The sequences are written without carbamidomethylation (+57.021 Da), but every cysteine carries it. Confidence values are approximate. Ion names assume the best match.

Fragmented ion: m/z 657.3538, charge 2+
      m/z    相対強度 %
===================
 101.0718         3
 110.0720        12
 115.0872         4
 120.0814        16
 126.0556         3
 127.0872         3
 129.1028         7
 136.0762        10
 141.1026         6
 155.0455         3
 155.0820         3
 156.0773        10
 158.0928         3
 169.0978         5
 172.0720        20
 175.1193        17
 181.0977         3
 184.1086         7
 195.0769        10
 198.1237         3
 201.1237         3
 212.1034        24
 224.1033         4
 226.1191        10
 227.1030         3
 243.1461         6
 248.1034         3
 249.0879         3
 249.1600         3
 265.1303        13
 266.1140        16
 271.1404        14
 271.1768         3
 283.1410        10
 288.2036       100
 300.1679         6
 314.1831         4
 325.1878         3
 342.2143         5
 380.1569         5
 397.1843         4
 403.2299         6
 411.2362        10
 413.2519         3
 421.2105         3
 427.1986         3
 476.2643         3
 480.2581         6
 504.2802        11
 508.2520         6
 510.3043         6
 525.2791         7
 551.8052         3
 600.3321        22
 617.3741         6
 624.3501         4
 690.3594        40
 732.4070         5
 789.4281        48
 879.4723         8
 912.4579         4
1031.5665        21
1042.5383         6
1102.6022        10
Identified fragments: int(PA-CO) 141.1026 | y1-NH3 158.0928 | int(PA) 169.0978 | y1 175.1193 | a2 184.1086 | b2-NH3 195.0769 | b2 212.1034 | b3-H2O 265.1303 | b3-NH3 266.1140 | y2-NH3 271.1768 | b3 283.1410 | y2 288.2036 | int(AK(gg)) 314.1831 | int(K(gg)V) 342.2143 | y3 403.2299 | int(PAK(gg)) 411.2362 | int(AK(gg)V) 413.2519 | y4 504.2802 | b4-NH3 508.2520 | int(PAK(gg)V) 510.3043 | b4 525.2791 | y8++ 551.8052 | y9++ 600.3321 | b5 624.3501 | y5 690.3594 | y6 789.4281 | y7 1031.5665 | y8 1102.6022
Ranked matches: {"NPAK(gg)VWTDLR": "99%"}
Modifications: a diglycine remnant of ubiquitin on K4
Calculated mass: 1312.6888 Da
Mass error: +3.2 ppm
Matched intensity: 67%
Bonds covered: 9 of 9
Source protein: Nucleoporin NUP188 (NUP188, Q5SRE5)
Location: 625-634
Observed mass: 1312.693 Da

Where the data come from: Taxonomy: Homo sapiens. Lysis in SDC buffer, reduction/alkylation, trypsin/LysC digestion; basic reversed-phase fractionation into 96 fractions concatenated into pools; K-ε-GG antibody diGly enrichment; nanoLC (50 cm C18) on Q Exactive HF-X, DDA Top12 HCD for library. Conditions of this sample: strain: U2OS; material: cells; treatment: MG132 (proteasome inhibitor); dose: 10 µM; time: 4 h; medium: DMEM with 10% fetal bovine serum; extract: diGly (K-ε-GG) antibody enrichment; fraction: pool P2. Enzymatic digestion was performed using trypsin. Fragmentation | HCD.